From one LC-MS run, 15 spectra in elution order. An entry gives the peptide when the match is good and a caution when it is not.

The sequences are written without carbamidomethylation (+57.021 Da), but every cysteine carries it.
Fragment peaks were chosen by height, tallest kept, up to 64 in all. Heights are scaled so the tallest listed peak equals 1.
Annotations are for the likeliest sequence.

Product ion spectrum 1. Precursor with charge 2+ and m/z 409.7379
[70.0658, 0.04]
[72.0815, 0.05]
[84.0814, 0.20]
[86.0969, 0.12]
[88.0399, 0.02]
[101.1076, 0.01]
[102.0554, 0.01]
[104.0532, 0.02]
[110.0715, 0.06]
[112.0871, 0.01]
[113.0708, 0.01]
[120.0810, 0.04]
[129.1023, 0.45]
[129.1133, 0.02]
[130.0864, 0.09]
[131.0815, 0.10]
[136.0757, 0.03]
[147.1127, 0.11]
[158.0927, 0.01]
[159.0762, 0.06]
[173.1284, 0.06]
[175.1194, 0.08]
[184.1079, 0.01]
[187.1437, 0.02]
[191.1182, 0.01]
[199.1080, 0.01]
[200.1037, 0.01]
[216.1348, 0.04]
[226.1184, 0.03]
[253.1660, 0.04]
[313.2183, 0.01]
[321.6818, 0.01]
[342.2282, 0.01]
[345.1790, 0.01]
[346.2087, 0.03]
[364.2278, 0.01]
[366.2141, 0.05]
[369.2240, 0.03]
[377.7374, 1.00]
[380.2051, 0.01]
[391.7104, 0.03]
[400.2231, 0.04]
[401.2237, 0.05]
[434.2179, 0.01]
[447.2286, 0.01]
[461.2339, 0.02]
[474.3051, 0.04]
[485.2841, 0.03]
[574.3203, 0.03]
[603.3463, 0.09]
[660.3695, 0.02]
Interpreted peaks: none
Best candidate: unknown

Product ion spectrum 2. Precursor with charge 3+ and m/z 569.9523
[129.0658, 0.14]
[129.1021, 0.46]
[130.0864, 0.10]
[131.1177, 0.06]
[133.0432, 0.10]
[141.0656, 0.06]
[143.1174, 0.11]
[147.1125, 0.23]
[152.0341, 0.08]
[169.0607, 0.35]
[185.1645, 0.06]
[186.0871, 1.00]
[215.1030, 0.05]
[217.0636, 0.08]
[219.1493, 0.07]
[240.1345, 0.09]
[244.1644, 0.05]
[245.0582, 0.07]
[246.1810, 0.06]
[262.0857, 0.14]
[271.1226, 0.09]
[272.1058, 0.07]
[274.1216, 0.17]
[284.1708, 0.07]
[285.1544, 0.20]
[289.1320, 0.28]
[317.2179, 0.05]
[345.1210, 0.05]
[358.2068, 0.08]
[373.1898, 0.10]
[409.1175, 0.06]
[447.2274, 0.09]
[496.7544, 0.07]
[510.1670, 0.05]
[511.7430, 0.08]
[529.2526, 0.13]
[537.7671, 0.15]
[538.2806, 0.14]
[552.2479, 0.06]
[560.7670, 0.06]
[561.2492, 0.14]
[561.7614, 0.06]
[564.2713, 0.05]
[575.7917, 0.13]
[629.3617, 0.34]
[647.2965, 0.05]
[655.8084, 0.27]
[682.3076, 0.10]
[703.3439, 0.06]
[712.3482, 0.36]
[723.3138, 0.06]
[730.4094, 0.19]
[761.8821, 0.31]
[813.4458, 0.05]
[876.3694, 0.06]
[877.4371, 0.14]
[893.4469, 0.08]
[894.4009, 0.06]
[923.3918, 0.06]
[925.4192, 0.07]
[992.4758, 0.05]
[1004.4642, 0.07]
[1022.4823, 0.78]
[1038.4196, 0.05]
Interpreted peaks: none
Best candidate: unassigned

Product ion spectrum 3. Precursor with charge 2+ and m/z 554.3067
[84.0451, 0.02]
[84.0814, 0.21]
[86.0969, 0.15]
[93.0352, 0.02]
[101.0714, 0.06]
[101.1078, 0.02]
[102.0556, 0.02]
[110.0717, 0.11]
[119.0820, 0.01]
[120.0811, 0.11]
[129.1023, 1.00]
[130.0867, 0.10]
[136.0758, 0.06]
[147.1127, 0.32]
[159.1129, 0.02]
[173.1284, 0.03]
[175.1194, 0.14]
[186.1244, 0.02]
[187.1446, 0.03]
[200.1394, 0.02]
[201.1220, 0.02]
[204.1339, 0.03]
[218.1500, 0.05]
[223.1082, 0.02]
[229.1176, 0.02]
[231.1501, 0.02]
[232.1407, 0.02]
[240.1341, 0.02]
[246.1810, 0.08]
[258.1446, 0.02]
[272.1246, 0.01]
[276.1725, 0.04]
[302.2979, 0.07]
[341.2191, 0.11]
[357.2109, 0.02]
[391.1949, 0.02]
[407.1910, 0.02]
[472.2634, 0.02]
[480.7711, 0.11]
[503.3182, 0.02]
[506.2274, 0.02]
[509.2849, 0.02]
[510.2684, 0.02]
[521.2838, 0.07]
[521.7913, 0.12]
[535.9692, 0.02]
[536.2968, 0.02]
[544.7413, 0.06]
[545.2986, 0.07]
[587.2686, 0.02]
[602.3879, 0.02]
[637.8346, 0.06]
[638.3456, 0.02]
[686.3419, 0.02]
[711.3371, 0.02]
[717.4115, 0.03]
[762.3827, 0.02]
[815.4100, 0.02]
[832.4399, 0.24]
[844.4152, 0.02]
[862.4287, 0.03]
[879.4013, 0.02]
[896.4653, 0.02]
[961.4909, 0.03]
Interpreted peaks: 129.1023 (y_1-H2O), 147.1127 (y_1), 832.4399 (y_7), 84.0814 (imm(K-NH3)), 480.7711 (y_8++), 120.0811 (imm(F)), 130.0867 (y_1-NH3), 246.1810 (y_2), 545.2986 (parent-H2O++), 276.1725 (b_2), 961.4909 (b_8), 862.4287 (b_7), 717.4115 (y_6), 391.1949 (b_3), 602.3879 (y_5), 84.0451 (imm(E-H2O)), 101.1078 (imm(K)), 357.2109 (y_3-H2O), 472.2634 (y_8-NH3++), 815.4100 (y_7-NH3), 102.0556 (imm(E)), 506.2274 (b_4), 844.4152 (b_7-H2O), 503.3182 (y_4)
Best candidate: FKDDVKEVK
Confidence: near certain, 98%

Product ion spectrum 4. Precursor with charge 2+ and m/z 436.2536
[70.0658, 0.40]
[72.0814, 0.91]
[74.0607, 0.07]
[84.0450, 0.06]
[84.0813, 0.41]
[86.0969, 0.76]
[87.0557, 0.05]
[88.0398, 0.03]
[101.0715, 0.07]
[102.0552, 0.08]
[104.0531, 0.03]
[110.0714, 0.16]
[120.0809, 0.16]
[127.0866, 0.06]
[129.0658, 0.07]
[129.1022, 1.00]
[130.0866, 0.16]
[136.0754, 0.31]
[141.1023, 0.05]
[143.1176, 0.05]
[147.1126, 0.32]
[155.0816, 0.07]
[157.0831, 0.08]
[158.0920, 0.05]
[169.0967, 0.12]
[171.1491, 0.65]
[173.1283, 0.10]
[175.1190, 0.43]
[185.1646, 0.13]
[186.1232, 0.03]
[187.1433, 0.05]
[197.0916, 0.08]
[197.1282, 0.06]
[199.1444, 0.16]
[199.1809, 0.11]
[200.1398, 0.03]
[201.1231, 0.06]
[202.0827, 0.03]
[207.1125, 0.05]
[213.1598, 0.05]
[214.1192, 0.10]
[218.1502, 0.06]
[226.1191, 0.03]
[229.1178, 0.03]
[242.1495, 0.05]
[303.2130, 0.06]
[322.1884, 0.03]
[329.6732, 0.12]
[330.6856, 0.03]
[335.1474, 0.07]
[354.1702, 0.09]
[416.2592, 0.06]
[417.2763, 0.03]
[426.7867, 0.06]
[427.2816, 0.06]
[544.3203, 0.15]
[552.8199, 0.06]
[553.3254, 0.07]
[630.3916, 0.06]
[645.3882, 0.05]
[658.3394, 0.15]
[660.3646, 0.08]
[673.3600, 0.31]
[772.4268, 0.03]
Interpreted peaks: 72.0814 (imm(V)), 86.0969 (imm(L/I)), 171.1491 (a_2), 175.1190 (y_1), 673.3600 (y_5), 199.1444 (b_2), 544.3203 (y_4), 102.0552 (imm(E)), 101.0715 (imm(Q)), 84.0450 (imm(E-H2O)), 416.2592 (y_3), 158.0920 (y_1-NH3), 772.4268 (y_6)
Best candidate: VVEQQIR
Confidence: likely, 75%

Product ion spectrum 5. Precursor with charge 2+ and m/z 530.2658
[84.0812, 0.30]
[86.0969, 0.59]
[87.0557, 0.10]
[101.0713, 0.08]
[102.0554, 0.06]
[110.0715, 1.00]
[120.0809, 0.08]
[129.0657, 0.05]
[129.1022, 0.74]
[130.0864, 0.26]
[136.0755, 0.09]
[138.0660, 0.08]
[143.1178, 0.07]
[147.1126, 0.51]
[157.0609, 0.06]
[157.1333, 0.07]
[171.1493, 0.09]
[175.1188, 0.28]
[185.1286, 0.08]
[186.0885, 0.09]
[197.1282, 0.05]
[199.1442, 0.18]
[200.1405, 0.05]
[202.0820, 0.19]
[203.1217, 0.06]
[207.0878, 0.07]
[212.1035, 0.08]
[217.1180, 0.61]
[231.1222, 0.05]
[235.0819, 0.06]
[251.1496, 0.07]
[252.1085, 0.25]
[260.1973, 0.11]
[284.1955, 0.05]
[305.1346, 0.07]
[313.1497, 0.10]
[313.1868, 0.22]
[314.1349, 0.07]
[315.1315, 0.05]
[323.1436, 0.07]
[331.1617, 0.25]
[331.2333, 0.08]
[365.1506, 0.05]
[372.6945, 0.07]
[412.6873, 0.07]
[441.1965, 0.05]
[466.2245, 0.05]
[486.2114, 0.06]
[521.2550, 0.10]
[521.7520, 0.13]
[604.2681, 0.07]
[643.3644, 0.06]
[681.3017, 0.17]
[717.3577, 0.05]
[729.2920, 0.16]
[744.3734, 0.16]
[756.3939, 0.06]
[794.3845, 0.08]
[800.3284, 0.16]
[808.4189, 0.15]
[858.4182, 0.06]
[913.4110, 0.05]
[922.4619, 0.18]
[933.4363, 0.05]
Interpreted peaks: none
Best candidate: not identified

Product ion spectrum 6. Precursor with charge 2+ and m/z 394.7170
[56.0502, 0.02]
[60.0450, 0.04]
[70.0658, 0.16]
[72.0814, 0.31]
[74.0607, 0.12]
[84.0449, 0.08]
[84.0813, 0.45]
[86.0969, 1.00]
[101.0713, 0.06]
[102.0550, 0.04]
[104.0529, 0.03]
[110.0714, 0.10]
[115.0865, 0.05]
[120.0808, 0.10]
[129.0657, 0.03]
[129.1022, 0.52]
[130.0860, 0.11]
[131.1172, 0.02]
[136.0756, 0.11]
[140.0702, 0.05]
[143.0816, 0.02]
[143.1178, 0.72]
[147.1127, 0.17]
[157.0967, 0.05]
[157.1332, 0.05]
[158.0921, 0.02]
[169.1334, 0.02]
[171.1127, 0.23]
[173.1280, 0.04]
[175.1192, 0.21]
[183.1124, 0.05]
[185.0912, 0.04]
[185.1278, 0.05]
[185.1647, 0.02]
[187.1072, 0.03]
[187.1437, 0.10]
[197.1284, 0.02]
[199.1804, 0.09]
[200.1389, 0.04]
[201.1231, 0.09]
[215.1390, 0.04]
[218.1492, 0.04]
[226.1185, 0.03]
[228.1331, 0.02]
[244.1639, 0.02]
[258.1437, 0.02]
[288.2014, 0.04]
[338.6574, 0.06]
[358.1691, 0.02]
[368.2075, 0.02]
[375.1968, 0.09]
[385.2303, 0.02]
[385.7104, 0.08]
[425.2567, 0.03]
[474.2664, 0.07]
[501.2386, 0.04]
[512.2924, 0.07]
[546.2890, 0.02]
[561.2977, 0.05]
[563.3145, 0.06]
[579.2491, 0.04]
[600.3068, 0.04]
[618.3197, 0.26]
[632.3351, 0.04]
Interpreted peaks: 86.0969 (imm(L/I)), 143.1178 (a_2), 72.0814 (imm(V)), 618.3197 (y_6), 171.1127 (b_2), 175.1192 (y_1), 375.1968 (y_3), 84.0449 (imm(E-H2O)), 385.7104 (parent-H2O++), 474.2664 (y_4), 561.2977 (y_5), 102.0550 (imm(E)), 60.0450 (imm(S)), 600.3068 (y_6-H2O), 200.1389 (a_3), 187.1072 (internal SV), 158.0921 (y_1-NH3), 228.1331 (b_3), 358.1691 (y_3-NH3), 258.1437 (internal LGS)
Best candidate: GLGSVAER
Confidence: likely, 75%

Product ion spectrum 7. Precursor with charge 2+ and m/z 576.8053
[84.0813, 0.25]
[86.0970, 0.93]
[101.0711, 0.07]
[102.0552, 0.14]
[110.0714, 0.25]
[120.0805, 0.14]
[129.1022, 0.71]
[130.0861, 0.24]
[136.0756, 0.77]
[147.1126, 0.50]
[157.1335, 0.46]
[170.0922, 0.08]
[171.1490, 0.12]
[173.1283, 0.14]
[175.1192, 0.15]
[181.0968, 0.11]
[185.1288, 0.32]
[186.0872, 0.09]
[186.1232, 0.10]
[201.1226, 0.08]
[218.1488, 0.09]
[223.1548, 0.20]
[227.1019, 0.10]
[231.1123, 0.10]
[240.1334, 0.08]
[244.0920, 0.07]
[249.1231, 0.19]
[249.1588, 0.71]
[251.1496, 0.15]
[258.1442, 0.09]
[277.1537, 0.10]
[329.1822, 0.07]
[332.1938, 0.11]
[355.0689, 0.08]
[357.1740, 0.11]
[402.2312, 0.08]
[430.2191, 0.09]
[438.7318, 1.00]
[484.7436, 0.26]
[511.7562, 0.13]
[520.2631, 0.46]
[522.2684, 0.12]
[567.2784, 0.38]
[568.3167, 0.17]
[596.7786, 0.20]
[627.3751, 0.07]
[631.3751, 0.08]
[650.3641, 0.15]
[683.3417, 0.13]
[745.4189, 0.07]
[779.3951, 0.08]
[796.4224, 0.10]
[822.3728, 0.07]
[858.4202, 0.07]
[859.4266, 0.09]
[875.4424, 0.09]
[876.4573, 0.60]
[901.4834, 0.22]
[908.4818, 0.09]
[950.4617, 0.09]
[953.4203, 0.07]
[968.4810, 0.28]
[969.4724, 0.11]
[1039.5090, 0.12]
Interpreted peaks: 438.7318 (y_7++), 86.0970 (imm(L/I)), 136.0756 (imm(Y)), 249.1588 (a_2), 129.1022 (y_1-H2O), 876.4573 (y_7), 147.1126 (y_1), 520.2631 (y_8++), 84.0813 (imm(K-NH3)), 130.0861 (y_1-NH3), 650.3641 (y_5), 102.0552 (imm(E)), 120.0805 (imm(F)), 511.7562 (y_8-NH3++), 522.2684 (y_4), 1039.5090 (y_8), 227.1019 (internal PE), 277.1537 (b_2), 430.2191 (y_7-NH3++), 258.1442 (internal EK), 859.4266 (y_7-NH3), 779.3951 (y_6), 240.1334 (internal EK-H2O)
Best candidate: LYPEKFNNK
Confidence: likely, 75%
Other contenders: IYPEKFNNK [long shot, 20%]
These differ only by I and L, which have the same mass.

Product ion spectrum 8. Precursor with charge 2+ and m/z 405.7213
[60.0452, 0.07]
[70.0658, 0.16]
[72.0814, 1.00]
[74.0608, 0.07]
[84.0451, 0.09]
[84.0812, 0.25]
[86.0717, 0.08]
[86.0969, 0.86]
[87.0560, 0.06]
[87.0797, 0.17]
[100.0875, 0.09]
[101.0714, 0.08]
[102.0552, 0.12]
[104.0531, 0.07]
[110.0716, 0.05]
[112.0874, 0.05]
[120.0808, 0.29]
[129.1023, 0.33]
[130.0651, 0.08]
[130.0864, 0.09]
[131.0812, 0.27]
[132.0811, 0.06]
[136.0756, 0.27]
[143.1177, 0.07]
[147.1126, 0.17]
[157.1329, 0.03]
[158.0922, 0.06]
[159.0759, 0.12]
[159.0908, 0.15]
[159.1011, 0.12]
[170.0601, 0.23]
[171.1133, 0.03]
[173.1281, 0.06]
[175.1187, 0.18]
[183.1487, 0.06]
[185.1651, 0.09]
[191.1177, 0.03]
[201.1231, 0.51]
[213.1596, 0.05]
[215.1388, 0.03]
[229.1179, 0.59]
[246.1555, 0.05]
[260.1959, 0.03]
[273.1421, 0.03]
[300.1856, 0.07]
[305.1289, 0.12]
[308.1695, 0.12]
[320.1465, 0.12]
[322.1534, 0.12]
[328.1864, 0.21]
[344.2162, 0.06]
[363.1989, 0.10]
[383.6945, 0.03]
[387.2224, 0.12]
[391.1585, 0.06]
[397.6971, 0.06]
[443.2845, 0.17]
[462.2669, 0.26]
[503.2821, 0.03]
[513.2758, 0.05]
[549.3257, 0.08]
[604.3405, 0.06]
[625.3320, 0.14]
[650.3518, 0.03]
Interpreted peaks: none
Best candidate: unidentified

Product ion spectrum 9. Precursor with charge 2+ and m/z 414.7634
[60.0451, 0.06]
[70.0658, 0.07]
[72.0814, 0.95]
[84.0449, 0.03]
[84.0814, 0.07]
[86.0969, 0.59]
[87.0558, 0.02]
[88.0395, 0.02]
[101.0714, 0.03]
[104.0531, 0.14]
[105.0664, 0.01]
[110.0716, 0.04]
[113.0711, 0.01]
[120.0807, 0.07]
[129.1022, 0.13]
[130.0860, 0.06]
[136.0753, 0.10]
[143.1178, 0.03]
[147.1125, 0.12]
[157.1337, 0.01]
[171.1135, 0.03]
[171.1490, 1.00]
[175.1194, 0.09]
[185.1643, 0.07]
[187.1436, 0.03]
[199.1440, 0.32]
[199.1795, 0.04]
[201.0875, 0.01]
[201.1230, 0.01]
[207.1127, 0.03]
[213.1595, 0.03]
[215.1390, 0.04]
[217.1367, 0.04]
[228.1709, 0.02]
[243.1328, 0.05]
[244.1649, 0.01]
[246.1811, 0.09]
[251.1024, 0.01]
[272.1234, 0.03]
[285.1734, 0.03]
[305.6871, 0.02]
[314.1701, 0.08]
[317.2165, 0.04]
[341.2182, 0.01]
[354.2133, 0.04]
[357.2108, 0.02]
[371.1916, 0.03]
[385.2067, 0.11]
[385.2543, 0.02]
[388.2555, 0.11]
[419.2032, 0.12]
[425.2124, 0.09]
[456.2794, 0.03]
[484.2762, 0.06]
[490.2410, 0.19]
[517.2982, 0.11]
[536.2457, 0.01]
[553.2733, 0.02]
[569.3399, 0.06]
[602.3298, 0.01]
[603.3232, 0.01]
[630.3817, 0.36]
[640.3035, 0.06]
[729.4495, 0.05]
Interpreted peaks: 171.1490 (a_2), 72.0814 (imm(V)), 86.0969 (imm(L/I)), 630.3817 (y_6), 199.1440 (b_2), 129.1022 (y_1-H2O), 147.1125 (y_1), 388.2555 (y_4), 517.2982 (y_5), 385.2067 (internal LEAA), 246.1811 (y_2), 314.1701 (internal LEA), 84.0814 (imm(K-NH3)), 185.1643 (internal VL-CO), 130.0860 (y_1-NH3), 243.1328 (internal LE), 729.4495 (y_7), 215.1390 (internal LE-CO), 317.2165 (y_3), 213.1595 (internal VL), 171.1135 (internal AV), 371.1916 (internal EAAV), 272.1234 (internal EAA), 84.0449 (imm(E-H2O)), 143.1178 (internal AV-CO), 228.1709 (y_2-H2O), 201.0875 (internal EA)
Best candidate: VVLEAAVK
Confidence: near certain, 99%

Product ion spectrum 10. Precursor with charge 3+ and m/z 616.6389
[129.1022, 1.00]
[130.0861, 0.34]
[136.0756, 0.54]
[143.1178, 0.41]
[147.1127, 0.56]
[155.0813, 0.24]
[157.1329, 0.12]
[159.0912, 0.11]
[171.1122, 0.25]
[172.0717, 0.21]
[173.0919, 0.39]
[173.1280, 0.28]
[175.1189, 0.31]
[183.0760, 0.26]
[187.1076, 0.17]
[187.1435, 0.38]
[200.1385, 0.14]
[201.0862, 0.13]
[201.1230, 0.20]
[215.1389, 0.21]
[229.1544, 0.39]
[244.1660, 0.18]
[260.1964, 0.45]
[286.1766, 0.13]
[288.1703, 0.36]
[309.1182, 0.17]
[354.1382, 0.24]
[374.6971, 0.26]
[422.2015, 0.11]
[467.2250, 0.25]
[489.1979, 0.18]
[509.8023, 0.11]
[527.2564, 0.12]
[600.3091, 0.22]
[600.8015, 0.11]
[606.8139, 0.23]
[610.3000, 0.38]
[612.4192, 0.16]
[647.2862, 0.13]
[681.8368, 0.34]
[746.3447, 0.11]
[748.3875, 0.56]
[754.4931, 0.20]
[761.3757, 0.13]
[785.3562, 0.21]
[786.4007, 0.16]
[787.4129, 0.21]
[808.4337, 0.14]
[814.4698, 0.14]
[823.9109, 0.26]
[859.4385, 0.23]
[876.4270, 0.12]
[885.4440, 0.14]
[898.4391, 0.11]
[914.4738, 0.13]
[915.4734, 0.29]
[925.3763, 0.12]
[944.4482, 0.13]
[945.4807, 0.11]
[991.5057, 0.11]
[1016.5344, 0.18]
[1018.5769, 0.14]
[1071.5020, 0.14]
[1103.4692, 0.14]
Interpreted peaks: none
Best candidate: unknown

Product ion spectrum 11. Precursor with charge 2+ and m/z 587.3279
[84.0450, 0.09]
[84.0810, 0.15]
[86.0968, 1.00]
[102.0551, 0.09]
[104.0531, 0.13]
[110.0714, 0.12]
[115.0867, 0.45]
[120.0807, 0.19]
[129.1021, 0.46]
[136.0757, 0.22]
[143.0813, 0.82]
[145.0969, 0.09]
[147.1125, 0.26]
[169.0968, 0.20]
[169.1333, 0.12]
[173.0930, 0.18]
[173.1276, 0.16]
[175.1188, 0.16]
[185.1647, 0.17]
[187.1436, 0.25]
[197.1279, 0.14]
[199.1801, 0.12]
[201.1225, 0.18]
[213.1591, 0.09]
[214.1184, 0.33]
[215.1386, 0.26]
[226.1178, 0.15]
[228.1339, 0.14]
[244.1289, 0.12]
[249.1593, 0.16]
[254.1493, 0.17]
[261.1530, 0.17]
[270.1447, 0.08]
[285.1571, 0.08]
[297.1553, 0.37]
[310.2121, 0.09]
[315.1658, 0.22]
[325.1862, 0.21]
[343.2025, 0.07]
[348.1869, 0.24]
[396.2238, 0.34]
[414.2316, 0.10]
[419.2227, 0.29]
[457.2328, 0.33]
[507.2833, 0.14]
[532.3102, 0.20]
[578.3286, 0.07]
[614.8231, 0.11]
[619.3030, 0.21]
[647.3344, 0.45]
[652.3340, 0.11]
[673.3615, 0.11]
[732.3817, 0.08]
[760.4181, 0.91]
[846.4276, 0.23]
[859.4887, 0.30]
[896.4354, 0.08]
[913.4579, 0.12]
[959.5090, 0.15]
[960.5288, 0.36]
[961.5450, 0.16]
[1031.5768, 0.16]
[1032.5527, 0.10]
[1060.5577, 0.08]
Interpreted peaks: none
Best candidate: unidentified

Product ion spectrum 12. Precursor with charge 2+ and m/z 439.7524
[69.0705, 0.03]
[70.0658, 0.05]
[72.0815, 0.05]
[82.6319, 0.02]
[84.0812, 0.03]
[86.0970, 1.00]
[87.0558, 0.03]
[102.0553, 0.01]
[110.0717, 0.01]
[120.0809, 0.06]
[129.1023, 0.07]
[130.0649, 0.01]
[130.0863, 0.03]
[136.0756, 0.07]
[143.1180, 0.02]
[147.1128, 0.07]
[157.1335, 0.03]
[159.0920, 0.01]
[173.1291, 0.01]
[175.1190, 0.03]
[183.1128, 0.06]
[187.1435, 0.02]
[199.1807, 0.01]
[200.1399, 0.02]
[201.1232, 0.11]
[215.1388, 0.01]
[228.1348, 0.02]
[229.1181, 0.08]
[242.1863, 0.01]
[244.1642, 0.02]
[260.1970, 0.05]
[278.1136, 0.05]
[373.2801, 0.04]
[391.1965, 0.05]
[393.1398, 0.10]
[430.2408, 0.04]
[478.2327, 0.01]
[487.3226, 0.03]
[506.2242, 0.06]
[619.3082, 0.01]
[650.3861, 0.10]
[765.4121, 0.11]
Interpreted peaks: 86.0970 (imm(L/I)), 201.1232 (a_2), 765.4121 (y_6), 650.3861 (y_5), 393.1398 (internal DYN), 229.1181 (b_2), 129.1023 (y_1-H2O), 147.1128 (y_1), 136.0756 (imm(Y)), 506.2242 (b_4), 260.1970 (y_2), 391.1965 (internal YNL), 278.1136 (internal YN), 373.2801 (y_3), 84.0812 (imm(K-NH3)), 487.3226 (y_4), 130.0863 (y_1-NH3), 87.0558 (imm(N)), 244.1642 (y_4++), 228.1348 (internal NL), 200.1399 (internal NL-CO), 478.2327 (a_4), 619.3082 (b_5), 242.1863 (y_2-H2O)
Best candidate: IDYNLLK
Confidence: very likely, 90%

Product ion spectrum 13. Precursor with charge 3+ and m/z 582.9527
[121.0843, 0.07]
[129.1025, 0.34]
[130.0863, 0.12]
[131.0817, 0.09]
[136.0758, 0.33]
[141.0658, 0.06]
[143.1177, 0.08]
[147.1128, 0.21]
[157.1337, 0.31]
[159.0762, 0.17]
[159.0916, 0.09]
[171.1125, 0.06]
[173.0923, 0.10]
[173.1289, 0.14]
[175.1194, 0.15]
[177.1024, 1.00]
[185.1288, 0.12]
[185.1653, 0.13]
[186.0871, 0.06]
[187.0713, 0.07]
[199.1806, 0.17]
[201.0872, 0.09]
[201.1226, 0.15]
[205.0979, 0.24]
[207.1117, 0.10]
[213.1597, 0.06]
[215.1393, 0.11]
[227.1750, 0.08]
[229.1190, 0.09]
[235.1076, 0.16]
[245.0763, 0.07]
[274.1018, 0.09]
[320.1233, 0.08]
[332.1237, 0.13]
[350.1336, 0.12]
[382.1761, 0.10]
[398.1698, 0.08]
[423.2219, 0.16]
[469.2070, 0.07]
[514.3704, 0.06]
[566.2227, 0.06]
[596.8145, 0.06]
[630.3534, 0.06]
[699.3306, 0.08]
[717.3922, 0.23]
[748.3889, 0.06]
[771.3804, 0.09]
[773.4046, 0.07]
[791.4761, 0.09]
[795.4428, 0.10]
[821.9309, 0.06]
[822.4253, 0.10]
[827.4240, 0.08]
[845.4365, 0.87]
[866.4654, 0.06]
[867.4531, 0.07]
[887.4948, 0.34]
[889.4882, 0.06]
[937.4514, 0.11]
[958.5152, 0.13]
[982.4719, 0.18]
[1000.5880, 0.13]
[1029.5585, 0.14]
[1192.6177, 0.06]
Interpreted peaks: none
Best candidate: unidentified

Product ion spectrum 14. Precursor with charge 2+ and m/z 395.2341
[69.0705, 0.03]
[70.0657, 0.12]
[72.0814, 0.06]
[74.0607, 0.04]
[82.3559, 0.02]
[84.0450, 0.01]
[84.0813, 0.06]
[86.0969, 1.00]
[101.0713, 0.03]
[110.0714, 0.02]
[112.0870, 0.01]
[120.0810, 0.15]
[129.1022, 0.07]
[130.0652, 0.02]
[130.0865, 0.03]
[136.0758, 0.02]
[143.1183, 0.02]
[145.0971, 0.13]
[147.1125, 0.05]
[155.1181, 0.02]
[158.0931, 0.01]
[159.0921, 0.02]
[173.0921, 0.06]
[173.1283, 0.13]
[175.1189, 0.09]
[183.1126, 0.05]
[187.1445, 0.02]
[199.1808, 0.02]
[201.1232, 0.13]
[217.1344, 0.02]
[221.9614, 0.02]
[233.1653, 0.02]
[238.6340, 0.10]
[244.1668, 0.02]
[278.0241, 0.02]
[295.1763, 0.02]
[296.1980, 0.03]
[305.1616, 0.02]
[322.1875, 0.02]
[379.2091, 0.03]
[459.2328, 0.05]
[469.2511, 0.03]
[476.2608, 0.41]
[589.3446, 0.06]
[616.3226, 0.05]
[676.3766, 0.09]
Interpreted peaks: 86.0969 (imm(L/I)), 476.2608 (y_4), 120.0810 (imm(F)), 201.1232 (b_2), 173.1283 (a_2), 70.0657 (imm(P)), 238.6340 (y_4++), 175.1189 (y_1), 676.3766 (y_6), 589.3446 (y_5), 183.1126 (b_2-H2O), 459.2328 (y_4-NH3), 296.1980 (b_3-H2O), 379.2091 (y_3), 322.1875 (y_2), 305.1616 (y_2-NH3), 295.1763 (y_5++), 112.0870 (imm(R-NH3)), 158.0931 (y_1-NH3)
Best candidate: ISIPGFR
Confidence: very likely, 95%

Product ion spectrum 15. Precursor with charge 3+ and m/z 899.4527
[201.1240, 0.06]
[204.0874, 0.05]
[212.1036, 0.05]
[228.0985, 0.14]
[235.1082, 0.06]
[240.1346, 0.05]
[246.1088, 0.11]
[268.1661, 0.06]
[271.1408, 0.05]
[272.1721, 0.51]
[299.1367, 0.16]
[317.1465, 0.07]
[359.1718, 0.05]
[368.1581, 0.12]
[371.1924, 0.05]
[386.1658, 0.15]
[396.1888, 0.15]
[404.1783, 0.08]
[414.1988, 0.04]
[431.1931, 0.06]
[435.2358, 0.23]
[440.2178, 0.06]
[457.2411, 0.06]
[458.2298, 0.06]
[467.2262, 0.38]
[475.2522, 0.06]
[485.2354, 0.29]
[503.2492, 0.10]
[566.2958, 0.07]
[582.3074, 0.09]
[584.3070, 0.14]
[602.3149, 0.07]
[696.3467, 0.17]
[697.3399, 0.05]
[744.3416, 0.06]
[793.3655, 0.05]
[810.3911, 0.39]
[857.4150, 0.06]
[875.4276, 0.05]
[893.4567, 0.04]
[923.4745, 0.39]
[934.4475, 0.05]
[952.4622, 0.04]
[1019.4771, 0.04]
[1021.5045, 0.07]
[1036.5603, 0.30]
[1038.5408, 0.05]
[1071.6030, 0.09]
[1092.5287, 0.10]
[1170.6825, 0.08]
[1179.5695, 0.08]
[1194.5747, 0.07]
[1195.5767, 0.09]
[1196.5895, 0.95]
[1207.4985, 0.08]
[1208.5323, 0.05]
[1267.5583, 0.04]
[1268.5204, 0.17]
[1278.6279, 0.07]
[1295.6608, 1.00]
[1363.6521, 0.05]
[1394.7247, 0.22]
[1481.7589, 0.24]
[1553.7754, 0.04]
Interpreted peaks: none
Best candidate: unknown
Seems to contain ions of: SGTASVVCLLNNFYPR (2+), giving 246.1088 (b_3), 272.1721 (y_2), 317.1465 (b_4), 404.1783 (b_5), 435.2358 (y_3), 503.2492 (b_6), 582.3074 (y_4), 602.3149 (b_7), 696.3467 (y_5), 810.3911 (y_6), 875.4276 (b_9), 923.4745 (y_7), 1036.5603 (y_8), 1196.5895 (y_9), 1295.6608 (y_10), 1394.7247 (y_11), 1481.7589 (y_12)

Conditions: Protease: trypsin.